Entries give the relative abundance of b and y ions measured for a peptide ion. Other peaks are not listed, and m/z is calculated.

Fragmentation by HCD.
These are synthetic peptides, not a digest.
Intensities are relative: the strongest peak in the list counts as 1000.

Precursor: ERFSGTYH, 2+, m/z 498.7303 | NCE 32
(841.3839 350) b7+
(711.3097 40) y6+
(678.3206 250) b6+
(577.2729 50) b5+
(564.2413 30) y5+
(477.2092 20) y4+
(434.2090 60) y7++
(319.1401 100) y2+
(286.1510 30) b2+
(156.0768 1000) y1+

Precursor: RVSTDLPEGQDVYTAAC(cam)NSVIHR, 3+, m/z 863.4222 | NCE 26
(1460.7015 200) b13+
(1297.6383 400) b12+
(1291.6212 500) y11+
(1198.5698 400) b11+
(1128.5579 700) y10+
(1027.5101 500) y9+
(1015.4916 200) y18++
(958.9496 200) y17++
(956.4731 600) y8+
(898.4629 300) b8+
(885.4360 400) y7+
(852.4154 100) b16++
(845.9019 100) y15++
(817.3912 200) y14++
(781.3783 200) b14++
(730.8544 100) b13++
(725.4053 200) y6+
(695.8484 100) y12++
(672.3675 1000) b6+
(649.3228 300) b12++
(646.3142 300) y11++
(611.3624 100) y5+
(599.7886 600) b11++
(564.7826 300) y10++
(559.2834 300) b5+
(478.7402 200) y8++
(425.2619 200) y3+
(312.1779 200) y2+
(175.1190 200) y1+

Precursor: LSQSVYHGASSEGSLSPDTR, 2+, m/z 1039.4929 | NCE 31
(1802.8191 60) b18+
(1563.7034 250) y15+
(1400.6400 428) y14+
(1263.5812 726) y13+
(1206.5597 167) y12+
(1135.5226 202) y11+
(1048.4906 131) y10+
(1030.4952 202) b10+
(982.9509 107) y19++
(961.4585 71) y9+
(943.4632 119) b9+
(939.4348 48) y18++
(875.4056 71) y17++
(872.4261 155) b8+
(832.4159 226) y8+
(815.4046 155) b7+
(782.3553 60) y15++
(752.3574 48) b15++
(700.8237 226) y14++
(575.2784 119) y5+
(515.2824 71) b5+
(488.2463 167) y4+
(416.2140 95) b4+
(276.1666 1000) y2+
(175.1190 107) y1+

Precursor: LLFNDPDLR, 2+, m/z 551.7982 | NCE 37
(989.5051 50) y8+
(876.4210 330) y7+
(729.3526 170) y6+
(615.3097 70) y5+
(500.2827 800) y4+
(403.2299 20) y3+
(288.2030 1000) y2+
(250.6450 10) y4++
(227.1754 190) b2+
(175.1190 110) y1+

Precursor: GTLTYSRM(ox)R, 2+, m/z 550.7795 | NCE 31
(926.4400 189) b8+
(829.3985 156) y6+
(779.4046 167) b7+
(728.3508 156) y5+
(471.7449 189) y7++
(415.2029 178) y6++
(373.2082 533) b4+
(322.1544 167) y2+
(272.1605 111) b3+
(175.1190 1000) y1+
(159.0764 344) b2+

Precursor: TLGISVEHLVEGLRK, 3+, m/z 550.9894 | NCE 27
(1080.6160 10) y9+
(951.5734 20) y8+
(775.4567 30) y14++
(718.9146 1000) y13++
(701.4304 30) y6+
(690.4039 50) y12++
(633.8619 200) y11++
(602.3621 20) y5+
(590.3458 20) y10++
(540.8116 10) y9++
(476.2903 10) y8++
(473.3195 10) y4+
(272.1605 40) b3+
(215.1390 120) b2+

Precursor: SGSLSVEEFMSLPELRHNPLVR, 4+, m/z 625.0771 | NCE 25
(1077.0623 30) y18++
(1033.5463 10) y17++
(984.0120 110) y16++
(936.4309 40) b9+
(919.4907 120) y15++
(854.9694 150) y14++
(804.0898 10) y21+++
(789.3625 40) b8+
(785.0826 30) y20+++
(781.4352 270) y13++
(756.0720 70) y19+++
(718.3773 180) y18+++
(715.9150 480) y12++
(689.3666 70) y17+++
(672.3989 100) y11++
(656.3438 70) y16+++
(615.8569 1000) y10++
(613.3296 40) y15+++
(570.3154 40) y14+++
(567.3306 30) y9++
(531.2773 10) b6+
(521.2925 70) y13+++
(502.8092 40) y8++
(484.3242 20) y4+
(477.6124 20) y12+++
(410.9070 140) y10+++
(345.1768 10) b4+
(232.0928 50) b3+
(175.1190 10) y1+
(145.0608 40) b2+

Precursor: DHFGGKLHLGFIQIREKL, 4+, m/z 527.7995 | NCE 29
(899.5673 47) y7+
(855.0147 47) y15++
(786.4832 116) y6+
(677.4037 570) y11++
(661.8538 105) b12++
(659.6987 221) b17+++
(658.4246 93) y5+
(619.3683 814) y16+++
(617.0004 35) b16+++
(608.8743 267) y10++
(605.3118 198) b11++
(570.3455 349) y15+++
(552.3322 314) y9++
(545.3406 58) y4+
(521.9525 140) b14+++
(503.2669 116) b9++
(489.6329 81) y12+++
(484.2578 81) b13+++
(451.9382 209) y11+++
(450.2873 70) y7++
(446.7249 140) b8++
(400.1616 209) b3+
(393.7452 35) y6++
(260.1969 81) y2+
(253.0931 1000) b2+
(132.1019 430) y1+